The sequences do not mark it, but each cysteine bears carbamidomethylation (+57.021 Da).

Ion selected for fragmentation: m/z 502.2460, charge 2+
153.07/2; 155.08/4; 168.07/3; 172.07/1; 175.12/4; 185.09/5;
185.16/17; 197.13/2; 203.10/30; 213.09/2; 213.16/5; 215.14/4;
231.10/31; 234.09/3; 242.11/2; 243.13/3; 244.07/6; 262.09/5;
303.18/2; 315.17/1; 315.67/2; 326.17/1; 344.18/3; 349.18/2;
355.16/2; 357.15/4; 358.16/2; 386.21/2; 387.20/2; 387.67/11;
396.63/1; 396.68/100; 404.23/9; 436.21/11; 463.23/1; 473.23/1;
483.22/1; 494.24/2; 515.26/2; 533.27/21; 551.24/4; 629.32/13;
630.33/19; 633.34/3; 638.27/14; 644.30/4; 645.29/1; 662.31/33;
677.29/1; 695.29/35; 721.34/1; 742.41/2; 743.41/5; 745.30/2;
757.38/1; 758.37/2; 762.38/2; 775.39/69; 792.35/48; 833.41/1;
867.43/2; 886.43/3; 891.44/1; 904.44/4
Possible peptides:
1. CTIPEQQK [probable, 90%]
Elemental formula: C41H70N12O15S; Error: -3.0 ppm; Explained intensity: 6%; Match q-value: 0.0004; Source protein: Probable quinone oxidoreductase (ZTA1, P38230); Organism: Saccharomyces cerevisiae; Neutral mass: 1002.477 Da
Fragment annotation:
234.09 → a2
244.07 → b2-H2O
262.09 → b2
315.17 → y5++
386.21 → y3-NH3
515.26 → y4-NH3
629.32 → y5
742.41 → y6
Likely interfering peptide: TELEETQR [z=2] - y1 175.12, b2 231.10, y2 303.18, b3 344.18, y3 404.23, b4 473.23, y4 533.27, y5 662.31, y6 775.39, y7 904.44

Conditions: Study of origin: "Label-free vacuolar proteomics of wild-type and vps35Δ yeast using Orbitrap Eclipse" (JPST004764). The biological source of the sample is Saccharomyces cerevisiae. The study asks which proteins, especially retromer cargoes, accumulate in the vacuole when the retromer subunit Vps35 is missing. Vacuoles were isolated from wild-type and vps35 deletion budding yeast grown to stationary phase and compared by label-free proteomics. The sample: strain: BY4741; material: isolated vacuoles; genotype: vps35 deletion; time: stationary phase. Enzymatic digestion was performed using trypsin. How were the spectra acquired? On Orbitrap Eclipse, using HCD.